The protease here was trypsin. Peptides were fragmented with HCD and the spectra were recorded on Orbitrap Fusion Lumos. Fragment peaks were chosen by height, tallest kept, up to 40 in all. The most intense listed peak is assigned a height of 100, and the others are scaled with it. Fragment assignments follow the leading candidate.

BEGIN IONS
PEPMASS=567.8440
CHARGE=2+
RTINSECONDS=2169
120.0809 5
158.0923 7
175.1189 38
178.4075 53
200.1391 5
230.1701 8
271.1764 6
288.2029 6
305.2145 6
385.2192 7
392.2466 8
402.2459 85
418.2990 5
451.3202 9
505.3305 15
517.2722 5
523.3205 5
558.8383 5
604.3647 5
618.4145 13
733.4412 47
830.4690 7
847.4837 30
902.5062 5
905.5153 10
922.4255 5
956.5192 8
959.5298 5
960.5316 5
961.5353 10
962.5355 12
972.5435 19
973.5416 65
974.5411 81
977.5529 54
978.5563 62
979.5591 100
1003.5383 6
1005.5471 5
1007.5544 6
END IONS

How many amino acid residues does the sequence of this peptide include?
7 residues.

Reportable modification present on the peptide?
Yes. To be listed: a TMTpro tag on the N-terminus.

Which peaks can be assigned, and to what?
m/z 175.1189: y1 +R
m/z 288.2029: y2 +L
m/z 402.2459: y3 +N
m/z 517.2722: y4 +D
m/z 392.2466: b1 +(+304.21)-S
m/z 505.3305: b2 +L
m/z 618.4145: b3 +L
m/z 733.4412: b4 +D
m/z 847.4837: b5 +N
m/z 158.0923: y1-NH3
m/z 271.1764: y2-NH3
m/z 385.2192: y3-NH3
m/z 558.8383: prec-H2O^2
m/z 305.2145: cleaved tag

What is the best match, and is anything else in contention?
(+304.21)-SLLDNLR
ID confidence: 0.99
Not ruled out: nothing close

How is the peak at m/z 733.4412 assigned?
The annotation at m/z 733.4412 is b4, which stands for the first 4 residues (SLLD), charge 1+.

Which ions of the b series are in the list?
b1, b2, b3, b4 and b5.